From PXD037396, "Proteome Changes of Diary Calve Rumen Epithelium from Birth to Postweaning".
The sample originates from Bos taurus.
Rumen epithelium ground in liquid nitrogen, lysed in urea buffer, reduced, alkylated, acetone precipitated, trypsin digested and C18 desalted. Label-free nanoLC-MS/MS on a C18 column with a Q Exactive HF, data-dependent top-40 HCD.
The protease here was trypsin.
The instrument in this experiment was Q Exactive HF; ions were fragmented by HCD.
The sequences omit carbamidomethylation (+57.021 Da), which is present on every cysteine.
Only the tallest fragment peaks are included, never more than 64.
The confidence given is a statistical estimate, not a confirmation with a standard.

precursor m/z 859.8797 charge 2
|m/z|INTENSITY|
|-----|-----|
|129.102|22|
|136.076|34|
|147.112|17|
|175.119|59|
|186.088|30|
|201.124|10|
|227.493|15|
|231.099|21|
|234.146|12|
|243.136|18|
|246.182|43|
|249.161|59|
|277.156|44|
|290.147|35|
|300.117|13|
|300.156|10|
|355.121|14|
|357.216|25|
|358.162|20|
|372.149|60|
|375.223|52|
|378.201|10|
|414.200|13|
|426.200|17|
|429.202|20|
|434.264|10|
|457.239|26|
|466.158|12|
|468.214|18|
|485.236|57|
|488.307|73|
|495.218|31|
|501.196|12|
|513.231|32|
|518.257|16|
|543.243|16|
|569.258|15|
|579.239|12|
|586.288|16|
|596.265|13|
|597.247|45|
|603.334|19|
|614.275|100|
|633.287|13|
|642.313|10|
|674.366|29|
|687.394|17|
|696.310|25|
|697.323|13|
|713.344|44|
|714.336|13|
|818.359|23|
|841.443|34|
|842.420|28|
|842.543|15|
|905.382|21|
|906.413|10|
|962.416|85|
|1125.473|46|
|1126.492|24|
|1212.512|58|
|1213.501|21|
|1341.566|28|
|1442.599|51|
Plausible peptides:
1. YLTESYGSGQDIDDR | secure
Formula: C72H107N19O30
Bonds covered: 11 of 14
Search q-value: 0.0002
From protein: Unconventional myosin-VI (MYO6, E1BPK6)
Organism: Bos taurus
Neutral mass: 1717.745 Da
Residues the ladder does not order: Y1-L2, G9-Q10, I12-D13
Peaks accounted for: 175.12 y1, 290.15 y2, 518.26 y4, 633.29 y5, 818.36 y7, 905.38 y8, 962.42 y9, 1125.47 y10, 1212.51 y11, 1341.57 y12, 1442.60 y13, 277.16 b2, 378.20 b3, 249.16 a2, 414.20 internal GQDI, 136.08 Y immonium